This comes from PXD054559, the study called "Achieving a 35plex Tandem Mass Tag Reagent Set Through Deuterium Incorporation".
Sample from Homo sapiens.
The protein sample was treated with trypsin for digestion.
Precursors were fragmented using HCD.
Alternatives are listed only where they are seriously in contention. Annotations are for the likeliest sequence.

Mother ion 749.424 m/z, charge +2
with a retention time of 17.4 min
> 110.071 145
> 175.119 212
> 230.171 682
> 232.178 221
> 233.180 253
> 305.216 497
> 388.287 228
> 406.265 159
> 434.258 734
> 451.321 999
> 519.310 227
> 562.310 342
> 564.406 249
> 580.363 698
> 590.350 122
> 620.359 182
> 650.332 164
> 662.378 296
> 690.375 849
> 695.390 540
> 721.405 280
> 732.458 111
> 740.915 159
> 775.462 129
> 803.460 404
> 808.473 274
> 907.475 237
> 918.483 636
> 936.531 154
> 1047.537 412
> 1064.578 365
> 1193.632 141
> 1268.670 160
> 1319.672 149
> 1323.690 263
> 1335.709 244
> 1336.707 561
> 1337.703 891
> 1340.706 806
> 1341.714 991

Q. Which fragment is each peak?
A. 451.321: y1, 580.363: y2, 695.390: y3, 808.473: y4, 936.531: y5, 434.258: b1, 562.310: b2, 690.375: b3, 803.460: b4, 918.483: b5, 1047.537: b6, 406.265: a1, 662.378: a3, 775.462: a4, 740.915: precursor-NH3++, 305.216: tag ion

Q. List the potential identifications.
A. [TMTpro]-EQQIDEK[TMTpro] - 0.85; [TMTpro]-EQQLDEK[TMTpro] - 0.10

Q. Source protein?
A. Rabenosyn-5 (RBSN, Q9H1K0), residues 263 to 269 (other genes whose proteins hold it: 1).

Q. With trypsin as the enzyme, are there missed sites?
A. No missed sites.